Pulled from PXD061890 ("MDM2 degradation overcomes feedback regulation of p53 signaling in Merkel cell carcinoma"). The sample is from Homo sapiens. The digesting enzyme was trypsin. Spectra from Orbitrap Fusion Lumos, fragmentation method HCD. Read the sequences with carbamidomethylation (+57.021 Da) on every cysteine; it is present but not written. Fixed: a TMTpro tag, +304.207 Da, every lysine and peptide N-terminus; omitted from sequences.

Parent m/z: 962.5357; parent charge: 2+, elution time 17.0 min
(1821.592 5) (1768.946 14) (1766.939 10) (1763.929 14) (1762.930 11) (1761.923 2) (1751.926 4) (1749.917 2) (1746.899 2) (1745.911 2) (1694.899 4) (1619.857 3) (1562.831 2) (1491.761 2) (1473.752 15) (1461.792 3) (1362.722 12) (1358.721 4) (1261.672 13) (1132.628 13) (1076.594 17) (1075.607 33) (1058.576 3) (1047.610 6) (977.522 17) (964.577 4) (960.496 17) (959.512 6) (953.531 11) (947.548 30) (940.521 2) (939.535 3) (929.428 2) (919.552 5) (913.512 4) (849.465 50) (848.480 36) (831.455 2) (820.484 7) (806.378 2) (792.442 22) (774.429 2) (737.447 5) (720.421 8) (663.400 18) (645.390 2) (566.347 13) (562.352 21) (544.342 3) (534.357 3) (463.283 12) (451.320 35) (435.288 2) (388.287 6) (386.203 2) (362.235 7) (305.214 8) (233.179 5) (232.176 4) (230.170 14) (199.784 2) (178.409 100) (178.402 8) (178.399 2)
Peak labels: {"y1 +K": 451.320, "y2 +D": 566.347, "y4 +PE": 792.442, "y5 +G": 849.465, "y6 +Q": 977.522, "y7 +V": 1076.594, "y9 +GQ": 1261.672, "y10 +T": 1362.722, "y11 +V": 1461.792, "y12 +T": 1562.831, "b1 +G": 362.235, "b2 +T": 463.283, "b3 +V": 562.352, "b4 +T": 663.400, "b5 +G": 720.421, "b6 +Q": 848.480, "b7 +V": 947.548, "b8 +Q": 1075.607, "b9 +G": 1132.628, "b11 +PE": 1358.721, "b12 +D": 1473.752, "y4-H2O": 774.429, "y6-H2O": 959.512, "y6-NH3": 960.496, "b3-H2O": 544.342, "b4-H2O": 645.390, "b6-NH3": 831.455, "b8-NH3": 1058.576, "a2": 435.288, "a3": 534.357, "a6": 820.484, "a7": 919.552, "a8": 1047.610, "precursor-H2O(2+)": 953.531, "VTGQ internal": 386.203, "tag ion": 305.214}
Best candidate: GTVTGQVQGPEDK, probability 0.99
Modifications: only the fixed ones; Mass error: +0.5 ppm; Matched intensity: 66%; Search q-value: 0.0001; Protein's organism: Homo sapiens; Neutral mass: 1923.057 Da; Residues whose order the peaks leave open: P10-E11